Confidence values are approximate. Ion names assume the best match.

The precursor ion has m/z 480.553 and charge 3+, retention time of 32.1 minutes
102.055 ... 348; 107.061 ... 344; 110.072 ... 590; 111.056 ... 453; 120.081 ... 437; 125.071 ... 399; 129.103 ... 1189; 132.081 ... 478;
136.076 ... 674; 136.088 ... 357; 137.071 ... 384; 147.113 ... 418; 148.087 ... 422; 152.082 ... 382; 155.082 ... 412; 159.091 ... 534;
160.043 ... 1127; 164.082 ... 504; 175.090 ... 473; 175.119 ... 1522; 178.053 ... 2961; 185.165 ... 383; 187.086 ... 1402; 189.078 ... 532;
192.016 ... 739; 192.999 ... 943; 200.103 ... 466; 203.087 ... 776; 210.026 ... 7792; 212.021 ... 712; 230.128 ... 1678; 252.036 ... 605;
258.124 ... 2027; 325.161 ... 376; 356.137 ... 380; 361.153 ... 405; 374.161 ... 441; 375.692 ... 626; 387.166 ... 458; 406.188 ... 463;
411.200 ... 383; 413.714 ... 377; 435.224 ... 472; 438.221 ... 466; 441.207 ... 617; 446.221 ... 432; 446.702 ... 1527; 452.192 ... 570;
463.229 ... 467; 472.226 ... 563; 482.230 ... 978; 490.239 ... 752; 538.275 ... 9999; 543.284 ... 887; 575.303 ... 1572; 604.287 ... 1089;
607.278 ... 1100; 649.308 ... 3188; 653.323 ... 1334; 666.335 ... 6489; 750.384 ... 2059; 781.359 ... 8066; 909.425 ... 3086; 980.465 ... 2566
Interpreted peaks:
102.055	imm(E)
110.072	imm(H)
159.091	imm(W)
175.090	internal MA-CO
175.119	y1
200.103	internal AQ
203.087	internal MA
230.128	a2
258.124	b2
325.161	y5-NH3++
446.702	y7-NH3++
538.275	y4
649.308	y5-NH3
666.335	y5
781.359	y6
909.425	y7
980.465	y8
Hits:
1) AWMAAQDQPHER (prob. 0.99)
Mods: none; Molecular formula: C61H90N20O19S; Calculated monoisotopic mass: 1438.6412 Da; Share of listed intensity explained: 52%; Bond coverage: 7 of 11; Order not fixed by the main ion series: A1-W2, M3-A4, P9-E11

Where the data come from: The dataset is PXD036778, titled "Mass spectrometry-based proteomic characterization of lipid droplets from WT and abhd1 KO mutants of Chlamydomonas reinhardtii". The sample under study is from Chlamydomonas reinhardtii. Sample details: material: isolated lipid droplets; treatment: nitrogen starvation; genotype: wild type. Digestion was done with trypsin. For these measurements the instrument was Q Exactive HF.